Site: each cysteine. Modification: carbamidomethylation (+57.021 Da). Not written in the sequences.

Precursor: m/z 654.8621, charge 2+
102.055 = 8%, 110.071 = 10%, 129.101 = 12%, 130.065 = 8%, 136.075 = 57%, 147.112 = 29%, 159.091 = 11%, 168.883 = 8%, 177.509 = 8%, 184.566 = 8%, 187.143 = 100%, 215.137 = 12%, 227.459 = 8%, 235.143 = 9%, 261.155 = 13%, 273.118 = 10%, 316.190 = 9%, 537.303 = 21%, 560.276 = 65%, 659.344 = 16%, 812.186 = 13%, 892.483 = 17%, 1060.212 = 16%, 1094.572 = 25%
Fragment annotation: 147.112 = y1; 261.155 = y2; 537.303 = y4; 892.483 = y7; 1094.572 = y9; 215.137 = b2; 316.190 = b3; 129.101 = y1-H2O; 187.143 = a2; 136.075 = imm(Y)
Ranked matches:
  TLTTNIQYINK, probability 0.99
Theoretical neutral mass: 1307.7085 Da
Matched intensity: 60%
Bonds covered: 6 of 10
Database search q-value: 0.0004
Protein: phenylalanine--tRNA ligase (GSPATT00000605001, A0CJC7)
Position in protein: 285-295
Species: Paramecium tetraurelia
Neutral mass: 1307.710 Da

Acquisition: The analysed material came from Paramecium tetraurelia. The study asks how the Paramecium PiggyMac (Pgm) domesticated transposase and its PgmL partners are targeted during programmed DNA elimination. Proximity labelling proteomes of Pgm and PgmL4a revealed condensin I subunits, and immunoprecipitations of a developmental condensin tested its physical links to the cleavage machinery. The enzyme used for digestion was trypsin. What were the spectra measured on? timsTOF Pro 2.